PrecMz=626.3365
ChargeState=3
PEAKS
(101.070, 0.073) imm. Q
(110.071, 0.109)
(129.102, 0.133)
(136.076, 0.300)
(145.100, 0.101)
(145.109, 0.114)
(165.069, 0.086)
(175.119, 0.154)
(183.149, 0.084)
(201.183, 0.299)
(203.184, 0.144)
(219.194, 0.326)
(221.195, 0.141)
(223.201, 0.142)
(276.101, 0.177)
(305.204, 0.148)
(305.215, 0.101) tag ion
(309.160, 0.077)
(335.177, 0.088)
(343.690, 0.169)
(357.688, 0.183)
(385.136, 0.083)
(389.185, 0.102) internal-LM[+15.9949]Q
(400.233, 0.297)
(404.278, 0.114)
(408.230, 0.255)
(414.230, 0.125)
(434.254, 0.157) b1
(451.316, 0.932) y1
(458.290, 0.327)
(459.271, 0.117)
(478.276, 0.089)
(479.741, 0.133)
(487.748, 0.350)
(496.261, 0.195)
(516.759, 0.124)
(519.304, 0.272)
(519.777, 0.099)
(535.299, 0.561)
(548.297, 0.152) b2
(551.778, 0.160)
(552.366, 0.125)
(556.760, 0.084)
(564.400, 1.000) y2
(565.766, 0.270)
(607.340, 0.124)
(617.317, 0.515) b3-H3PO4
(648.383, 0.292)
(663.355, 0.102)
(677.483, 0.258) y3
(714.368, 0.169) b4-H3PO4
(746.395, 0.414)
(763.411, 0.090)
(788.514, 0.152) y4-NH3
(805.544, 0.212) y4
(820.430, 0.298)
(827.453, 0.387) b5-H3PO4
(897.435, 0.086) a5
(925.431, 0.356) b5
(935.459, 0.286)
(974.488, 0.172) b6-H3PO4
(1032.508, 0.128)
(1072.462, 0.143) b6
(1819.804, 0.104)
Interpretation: [+304.2054]-ENS[+79.9663]PLM[+15.9949]QLLK[+304.2054] (0.99)
Mods: an iTRAQ 8-plex tag on the N-terminus, phosphorylation on S3, oxidation on M6 and an iTRAQ 8-plex tag on K10
Formula: C65[13C]14H138N19[15N]2O26PS
Calculated mass: 1875.9991 Da
Error: -6.1 ppm
Cleavages seen: 7 of 9
Measured neutral mass: 1875.988 Da
Stretches of unproven order: S3-L5

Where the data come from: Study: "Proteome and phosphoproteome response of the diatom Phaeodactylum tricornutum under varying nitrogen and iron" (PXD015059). The sample was prepared from Phaeodactylum tricornutum. Experimental condition: material: cells; fraction: fraction 2. Analysis was carried out on LTQ Orbitrap Velos.